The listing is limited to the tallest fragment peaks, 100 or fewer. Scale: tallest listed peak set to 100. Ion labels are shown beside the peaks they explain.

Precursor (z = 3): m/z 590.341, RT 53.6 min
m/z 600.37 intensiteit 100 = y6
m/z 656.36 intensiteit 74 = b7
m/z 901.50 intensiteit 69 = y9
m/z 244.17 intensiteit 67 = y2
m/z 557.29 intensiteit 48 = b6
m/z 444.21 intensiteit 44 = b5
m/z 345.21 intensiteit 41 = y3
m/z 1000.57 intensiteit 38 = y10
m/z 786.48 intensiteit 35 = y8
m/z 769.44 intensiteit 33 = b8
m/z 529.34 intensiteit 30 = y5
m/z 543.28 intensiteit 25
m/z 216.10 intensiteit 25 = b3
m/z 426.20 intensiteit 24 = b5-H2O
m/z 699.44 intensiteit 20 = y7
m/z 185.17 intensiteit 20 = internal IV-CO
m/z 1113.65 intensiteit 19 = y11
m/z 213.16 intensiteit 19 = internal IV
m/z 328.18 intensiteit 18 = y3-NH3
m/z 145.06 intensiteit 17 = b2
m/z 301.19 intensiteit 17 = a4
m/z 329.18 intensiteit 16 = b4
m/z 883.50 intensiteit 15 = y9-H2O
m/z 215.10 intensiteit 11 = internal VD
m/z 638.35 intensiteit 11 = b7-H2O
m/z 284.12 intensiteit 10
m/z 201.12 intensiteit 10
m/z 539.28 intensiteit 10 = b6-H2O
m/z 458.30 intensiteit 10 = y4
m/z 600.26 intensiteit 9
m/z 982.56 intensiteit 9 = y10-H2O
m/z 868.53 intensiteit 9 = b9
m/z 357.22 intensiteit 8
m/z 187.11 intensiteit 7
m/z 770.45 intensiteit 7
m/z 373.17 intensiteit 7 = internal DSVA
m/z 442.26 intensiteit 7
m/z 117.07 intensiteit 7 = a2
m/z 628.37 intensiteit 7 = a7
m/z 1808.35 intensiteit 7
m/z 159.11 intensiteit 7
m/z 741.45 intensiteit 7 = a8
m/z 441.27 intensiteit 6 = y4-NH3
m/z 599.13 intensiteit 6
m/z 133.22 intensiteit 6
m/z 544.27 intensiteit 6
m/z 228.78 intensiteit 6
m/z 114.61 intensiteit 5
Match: SGAIDIVIVDSVAALTPK
Estimated confidence: 99%
PTMs: none; Formula: C79H137N19O26; Taxon: Cellulophaga lytica; Measured neutral mass: 1768.001 Da; Order not fixed by the main ion series: S1-G2, P17-K18

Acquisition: Organisms in this study: Cellulophaga lytica and Pseudosulfitobacter pseudonitzschiae. The sample: material: cells from agar colonies; medium: RMAR agar (1.2% agar). enzyme=trypsin. The mass spectrometer used was Orbitrap Exploris 480, with HCD as the fragmentation method.